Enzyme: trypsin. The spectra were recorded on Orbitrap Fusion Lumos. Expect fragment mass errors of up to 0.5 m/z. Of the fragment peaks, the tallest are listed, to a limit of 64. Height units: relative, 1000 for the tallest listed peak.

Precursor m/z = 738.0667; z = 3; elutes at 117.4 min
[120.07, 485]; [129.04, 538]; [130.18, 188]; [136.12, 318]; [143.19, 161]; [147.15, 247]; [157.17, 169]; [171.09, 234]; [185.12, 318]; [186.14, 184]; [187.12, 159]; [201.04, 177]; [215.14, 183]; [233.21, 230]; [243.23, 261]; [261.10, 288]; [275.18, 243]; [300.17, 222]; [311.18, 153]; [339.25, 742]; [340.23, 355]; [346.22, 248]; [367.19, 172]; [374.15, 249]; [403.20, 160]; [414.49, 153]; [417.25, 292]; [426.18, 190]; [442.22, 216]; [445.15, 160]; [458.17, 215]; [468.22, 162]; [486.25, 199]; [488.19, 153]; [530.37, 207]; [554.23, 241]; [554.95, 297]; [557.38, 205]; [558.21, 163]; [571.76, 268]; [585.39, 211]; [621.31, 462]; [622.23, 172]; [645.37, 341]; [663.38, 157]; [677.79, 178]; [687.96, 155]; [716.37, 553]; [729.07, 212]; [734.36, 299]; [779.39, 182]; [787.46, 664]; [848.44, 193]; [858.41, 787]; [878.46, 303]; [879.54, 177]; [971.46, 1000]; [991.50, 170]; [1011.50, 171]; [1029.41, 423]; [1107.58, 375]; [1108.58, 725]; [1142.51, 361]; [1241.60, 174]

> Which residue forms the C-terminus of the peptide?
It is lysine (K).

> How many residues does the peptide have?
24 residues.

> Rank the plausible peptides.
1. LGSDIVDSAGNLVLAAADLAAAGK | 99%

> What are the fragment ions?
[(971.46, "y11"), (858.41, "y10 or b9"), (787.46, "y9"), (716.37, "y8"), (129.04, "y1-H2O"), (621.31, "b13 2+"), (1029.41, "b11"), (1142.51, "b12"), (645.37, "y7"), (417.25, "y5"), (571.76, "b12 2+"), (346.22, "y4"), (147.15, "y1"), (275.18, "y3"), (171.09, "b2"), (458.17, "b10 2+ or a5"), (585.39, "b6"), (530.37, "y6"), (486.25, "b5"), (677.79, "y15 2+ or b14 2+"), (1241.60, "b13"), (1011.50, "b11-H2O"), (468.22, "b5-H2O"), (143.19, "a2")]

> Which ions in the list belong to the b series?
b2, b5, b6, b11, b12 and b13.

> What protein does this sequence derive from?
Putative tail fibre protein (SPN3US_0239, G5DEY2), residues 944 to 967.

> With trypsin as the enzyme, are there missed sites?
No, none.

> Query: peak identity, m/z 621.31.
m/z: 621.31 | Ion: b13 2+ | Description: the first 13 residues (LGSDIVDSAGNLV), charge 2+